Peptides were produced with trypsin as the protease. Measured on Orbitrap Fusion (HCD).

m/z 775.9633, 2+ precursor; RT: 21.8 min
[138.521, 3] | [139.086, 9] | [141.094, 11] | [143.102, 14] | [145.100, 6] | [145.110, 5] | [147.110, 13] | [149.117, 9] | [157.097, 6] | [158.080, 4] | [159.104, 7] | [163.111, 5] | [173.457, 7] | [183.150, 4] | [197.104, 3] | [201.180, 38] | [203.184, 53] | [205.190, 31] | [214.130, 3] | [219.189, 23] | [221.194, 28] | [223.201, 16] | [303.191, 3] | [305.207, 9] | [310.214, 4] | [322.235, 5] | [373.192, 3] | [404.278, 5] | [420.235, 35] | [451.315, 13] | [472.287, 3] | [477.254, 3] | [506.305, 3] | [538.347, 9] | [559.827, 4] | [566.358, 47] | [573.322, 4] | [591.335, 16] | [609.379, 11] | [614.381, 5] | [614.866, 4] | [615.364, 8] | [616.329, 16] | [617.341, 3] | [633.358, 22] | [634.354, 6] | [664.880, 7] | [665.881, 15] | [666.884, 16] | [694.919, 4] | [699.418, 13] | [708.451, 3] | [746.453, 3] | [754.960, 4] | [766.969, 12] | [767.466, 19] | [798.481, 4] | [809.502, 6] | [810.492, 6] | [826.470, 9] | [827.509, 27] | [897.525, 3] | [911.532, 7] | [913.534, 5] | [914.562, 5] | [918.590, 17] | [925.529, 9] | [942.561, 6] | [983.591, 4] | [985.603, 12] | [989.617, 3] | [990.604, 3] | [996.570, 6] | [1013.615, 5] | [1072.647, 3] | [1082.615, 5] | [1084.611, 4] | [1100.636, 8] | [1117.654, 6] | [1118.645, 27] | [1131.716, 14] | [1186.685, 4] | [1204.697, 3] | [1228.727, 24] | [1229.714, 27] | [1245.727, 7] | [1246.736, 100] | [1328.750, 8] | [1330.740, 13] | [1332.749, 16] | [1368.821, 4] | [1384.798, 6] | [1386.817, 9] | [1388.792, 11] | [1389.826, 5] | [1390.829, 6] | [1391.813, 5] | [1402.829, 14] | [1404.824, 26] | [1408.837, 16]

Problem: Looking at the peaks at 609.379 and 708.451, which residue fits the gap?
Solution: A residue mass of 99.068, that of valine (V), matches the observed gap of 99.072.

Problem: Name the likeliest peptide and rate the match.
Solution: (itraq8)-DGRPLVASK(itraq8), 90%

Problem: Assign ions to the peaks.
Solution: 420.235 (b1), 451.315 (y1), 477.254 (b2), 538.347 (y2), 566.358 (y8 2+), 609.379 (y3), 616.329 (b3-NH3), 633.358 (b3), 708.451 (y4), 766.969 (p-H2O 2+), 767.466 (p-NH3 2+), 826.470 (b5-NH3), 914.562 (a6), 918.590 (y6), 925.529 (b6-NH3), 942.561 (b6), 985.603 (a7), 996.570 (b7-NH3), 1013.615 (b7), 1082.615 (b8-H2O), 1100.636 (b8), 1131.716 (y8)

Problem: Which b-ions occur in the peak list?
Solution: b1, b2, b3, b6, b7 and b8.

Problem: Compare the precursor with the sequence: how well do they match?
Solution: Since the calculated m/z is 775.9774, the error works out to -18.1 ppm.

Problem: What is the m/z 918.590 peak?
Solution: The ion at m/z 918.590 is y6, corresponding to the last 6 residues (PLVASK), charge 1+.